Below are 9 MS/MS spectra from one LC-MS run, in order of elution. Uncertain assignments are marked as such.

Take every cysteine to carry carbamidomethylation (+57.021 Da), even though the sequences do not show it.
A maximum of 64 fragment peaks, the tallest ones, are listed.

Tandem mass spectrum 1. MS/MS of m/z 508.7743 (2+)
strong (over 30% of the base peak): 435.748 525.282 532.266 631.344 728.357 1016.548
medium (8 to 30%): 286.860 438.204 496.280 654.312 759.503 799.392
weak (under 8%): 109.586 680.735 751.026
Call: GAEKVENAAK (confidence 0.90)
Peak assignments: 532.266 [y5], 631.344 [y6], 728.357 [b7], 799.392 [b8]

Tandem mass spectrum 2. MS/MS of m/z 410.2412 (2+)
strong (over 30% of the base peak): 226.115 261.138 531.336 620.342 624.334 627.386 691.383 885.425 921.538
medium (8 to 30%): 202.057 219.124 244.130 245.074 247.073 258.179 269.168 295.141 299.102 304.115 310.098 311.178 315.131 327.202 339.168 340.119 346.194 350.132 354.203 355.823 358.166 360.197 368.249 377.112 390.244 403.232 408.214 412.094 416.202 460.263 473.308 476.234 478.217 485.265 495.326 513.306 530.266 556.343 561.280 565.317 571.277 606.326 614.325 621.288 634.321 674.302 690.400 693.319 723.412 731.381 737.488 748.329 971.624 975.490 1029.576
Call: KAM(+15.99)LVNK (confidence 0.90)
Peak assignments: 244.130 [y2-NH3], 346.194 [y6++], 460.263 [b4], 473.308 [y4], 495.326 [b5-CH4SO], 556.343 [y5-CH4SO], 620.342 [y5], 627.386 [y6-CH4SO], 691.383 [y6]

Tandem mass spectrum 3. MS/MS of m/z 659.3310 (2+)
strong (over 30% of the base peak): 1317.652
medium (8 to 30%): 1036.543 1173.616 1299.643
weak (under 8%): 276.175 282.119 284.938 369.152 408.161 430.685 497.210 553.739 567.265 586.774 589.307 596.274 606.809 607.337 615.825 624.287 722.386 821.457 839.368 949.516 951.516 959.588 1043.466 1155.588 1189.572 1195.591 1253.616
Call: SGHSGAVNEGFKK (confidence 0.99)
Peak assignments: 282.119 [b3], 369.152 [b4], 408.161 [b5-H2O], 497.210 [b6], 596.274 [b7], 606.809 [y12-H2O++], 615.825 [y12++], 722.386 [y6], 821.457 [y7], 839.368 [b9], 949.516 [y9], 1036.543 [y10], 1043.466 [b11], 1155.588 [y11-H2O], 1173.616 [y11], 1317.652 [prec]

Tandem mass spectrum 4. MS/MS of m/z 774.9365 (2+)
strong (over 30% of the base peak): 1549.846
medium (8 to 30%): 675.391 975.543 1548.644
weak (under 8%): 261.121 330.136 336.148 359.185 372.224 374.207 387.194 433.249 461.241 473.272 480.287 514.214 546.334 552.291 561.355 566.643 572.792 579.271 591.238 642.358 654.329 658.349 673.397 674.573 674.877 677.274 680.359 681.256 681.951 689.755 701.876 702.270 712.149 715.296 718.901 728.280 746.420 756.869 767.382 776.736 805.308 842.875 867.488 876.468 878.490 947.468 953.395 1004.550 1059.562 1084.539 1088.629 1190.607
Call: ISPYLVTVDKTANK (confidence 0.90)
Peak assignments: 433.249 [y4], 461.241 [b4], 658.349 [y6-H2O], 673.397 [b6], 674.877 [y12++], 701.876 [b13++], 876.468 [y8], 975.543 [y9], 1088.629 [y10]

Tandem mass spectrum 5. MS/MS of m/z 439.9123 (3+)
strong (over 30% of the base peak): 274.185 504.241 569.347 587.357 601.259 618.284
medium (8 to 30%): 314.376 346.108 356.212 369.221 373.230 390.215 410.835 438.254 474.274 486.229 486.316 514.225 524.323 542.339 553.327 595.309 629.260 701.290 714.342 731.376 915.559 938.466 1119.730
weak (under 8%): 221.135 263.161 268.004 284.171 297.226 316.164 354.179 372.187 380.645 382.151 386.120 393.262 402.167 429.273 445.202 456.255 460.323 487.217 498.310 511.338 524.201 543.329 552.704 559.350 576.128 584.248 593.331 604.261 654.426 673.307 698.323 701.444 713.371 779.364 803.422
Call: KMILTLNDDVR (confidence 0.99)
Peak assignments: 274.185 [y2], 372.187 [y3-NH3], 373.230 [b3], 456.255 [b8-H2O++], 486.229 [y4-H2O], 486.316 [b4], 487.217 [y4-NH3], 504.241 [y4], 569.347 [b5-H2O], 587.357 [b5], 595.309 [y10++], 601.259 [y5-NH3], 618.284 [y5], 713.371 [y6-H2O], 714.342 [y6-NH3], 731.376 [y6]

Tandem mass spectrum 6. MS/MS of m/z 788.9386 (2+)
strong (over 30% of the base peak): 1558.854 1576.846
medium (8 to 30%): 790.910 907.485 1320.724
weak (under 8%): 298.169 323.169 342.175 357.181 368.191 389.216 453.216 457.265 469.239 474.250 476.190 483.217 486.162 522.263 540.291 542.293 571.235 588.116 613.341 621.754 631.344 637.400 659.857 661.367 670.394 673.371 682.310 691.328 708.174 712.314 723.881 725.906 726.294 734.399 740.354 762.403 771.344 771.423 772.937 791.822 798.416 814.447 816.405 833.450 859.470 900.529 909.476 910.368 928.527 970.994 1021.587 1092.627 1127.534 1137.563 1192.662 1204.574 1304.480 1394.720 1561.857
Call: QKQTALYLLENGAK (confidence 0.90)
Peak assignments: 368.191 [b3-NH3], 389.216 [y4], 469.239 [b4-NH3], 613.341 [y6-H2O], 631.344 [y6], 670.394 [b6], 833.450 [b7], 907.485 [y8], 928.527 [b8-H2O], 1192.662 [y11], 1320.724 [y12]

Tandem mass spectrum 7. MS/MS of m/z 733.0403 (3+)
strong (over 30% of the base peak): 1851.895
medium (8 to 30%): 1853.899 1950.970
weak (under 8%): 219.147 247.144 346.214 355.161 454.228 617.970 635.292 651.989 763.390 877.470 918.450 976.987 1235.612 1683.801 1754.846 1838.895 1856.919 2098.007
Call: VFVPAGEVYTEEIKNSQMR (confidence 0.90)
Peak assignments: 219.147 [a2], 247.144 [b2], 346.214 [b3], 355.161 [int(PAGE)], 454.228 [int(PAGEV)], 617.970 [y16+++], 635.292 [y5], 763.390 [y6], 1235.612 [y10], 1683.801 [y14], 1754.846 [y15], 1851.895 [y16], 1950.970 [y17], 2098.007 [y18]

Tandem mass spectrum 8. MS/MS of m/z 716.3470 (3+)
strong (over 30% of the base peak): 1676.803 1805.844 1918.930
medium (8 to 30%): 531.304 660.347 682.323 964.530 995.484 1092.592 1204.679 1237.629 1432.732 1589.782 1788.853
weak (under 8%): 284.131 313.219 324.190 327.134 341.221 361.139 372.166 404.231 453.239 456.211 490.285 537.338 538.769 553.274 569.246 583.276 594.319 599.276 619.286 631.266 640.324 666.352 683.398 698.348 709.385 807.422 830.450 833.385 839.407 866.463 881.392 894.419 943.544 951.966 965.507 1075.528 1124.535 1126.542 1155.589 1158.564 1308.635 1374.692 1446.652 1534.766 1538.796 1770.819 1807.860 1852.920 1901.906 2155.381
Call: EVIESGSAHLESTFEGLWR (confidence 0.99)
Peak assignments: 324.190 [b3-H2O], 453.239 [b4-H2O], 531.304 [y4], 660.347 [y5], 807.422 [y6], 894.419 [y16-H2O++], 995.484 [y8], 1124.535 [y9], 1237.629 [y10], 1374.692 [y11], 1589.782 [y14], 1676.803 [y15], 1805.844 [y16], 1901.906 [y17-NH3], 1918.930 [y17]

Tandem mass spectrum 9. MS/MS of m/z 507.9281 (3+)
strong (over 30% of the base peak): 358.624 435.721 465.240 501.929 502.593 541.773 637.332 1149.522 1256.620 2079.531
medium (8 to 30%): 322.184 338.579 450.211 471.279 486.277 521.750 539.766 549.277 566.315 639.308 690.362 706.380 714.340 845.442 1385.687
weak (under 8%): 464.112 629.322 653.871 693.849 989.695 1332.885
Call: AAAKKCDAM(+15.99)EGLIK (confidence 0.60)
Peak assignments: 501.929 [prec-H2O+++], 690.362 [y12++], 706.380 [y6], 1149.522 [b11]

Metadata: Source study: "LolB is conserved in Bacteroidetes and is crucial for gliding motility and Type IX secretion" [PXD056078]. The sample originates from Flavobacterium johnsoniae. Cleavage enzyme: trypsin. Acquisition instrument: timsTOF Pro.